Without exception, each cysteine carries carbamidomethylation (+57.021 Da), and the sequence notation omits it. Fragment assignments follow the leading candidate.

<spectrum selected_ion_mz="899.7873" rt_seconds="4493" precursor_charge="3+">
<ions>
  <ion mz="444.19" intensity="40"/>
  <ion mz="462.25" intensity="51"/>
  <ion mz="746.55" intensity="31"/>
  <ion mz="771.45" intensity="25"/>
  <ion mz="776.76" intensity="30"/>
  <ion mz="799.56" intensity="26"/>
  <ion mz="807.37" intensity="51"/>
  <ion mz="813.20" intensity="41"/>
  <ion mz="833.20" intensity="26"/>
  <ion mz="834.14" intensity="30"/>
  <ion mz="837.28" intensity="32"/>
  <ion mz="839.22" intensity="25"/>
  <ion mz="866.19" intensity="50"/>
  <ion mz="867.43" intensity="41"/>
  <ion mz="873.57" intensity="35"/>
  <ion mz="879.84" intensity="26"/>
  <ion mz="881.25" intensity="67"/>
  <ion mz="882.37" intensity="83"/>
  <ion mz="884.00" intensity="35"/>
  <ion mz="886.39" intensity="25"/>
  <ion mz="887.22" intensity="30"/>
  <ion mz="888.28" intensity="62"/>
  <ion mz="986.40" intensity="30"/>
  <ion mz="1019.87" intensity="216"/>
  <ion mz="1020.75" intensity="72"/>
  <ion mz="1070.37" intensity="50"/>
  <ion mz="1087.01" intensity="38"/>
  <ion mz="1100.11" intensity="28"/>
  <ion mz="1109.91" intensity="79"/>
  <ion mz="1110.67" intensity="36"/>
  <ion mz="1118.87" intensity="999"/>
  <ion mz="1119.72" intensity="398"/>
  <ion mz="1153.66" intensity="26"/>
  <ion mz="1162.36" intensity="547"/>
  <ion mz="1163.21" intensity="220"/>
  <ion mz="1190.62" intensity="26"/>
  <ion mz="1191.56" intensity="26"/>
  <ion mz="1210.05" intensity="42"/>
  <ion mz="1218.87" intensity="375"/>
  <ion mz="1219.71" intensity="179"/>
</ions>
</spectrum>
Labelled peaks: b4 = 462.25, y7 = 771.45, y13^2 = 799.56, y8 = 886.39, y17^2 = 1019.87, y19^2 = 1118.87, y20^2 = 1162.36, y21^2 = 1218.87
Ranking:
#1 TCLSPTPTLEQHLM(+15.99)WDDIAILAR (90%)
PTMs: oxidation on M14 | Chemical formula: C118H189N31O37S2 | Mass error: +3.7 ppm | Explained intensity: 53% | Bond coverage: 7 of 22 | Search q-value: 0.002 | Observed mass: 2696.340 Da

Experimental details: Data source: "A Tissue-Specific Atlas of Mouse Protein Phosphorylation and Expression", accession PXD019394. Origin (species): Mus musculus. Recorded for this sample: run type: fraction series; material: brain; extract: whole proteome, in-gel tryptic digest; fraction: 2. The protease used was trypsin. The peptide ions were fragmented by CID; the mass spectrometer was LTQ Orbitrap. Fragment masses are of low resolution, good to about 0.5 m/z.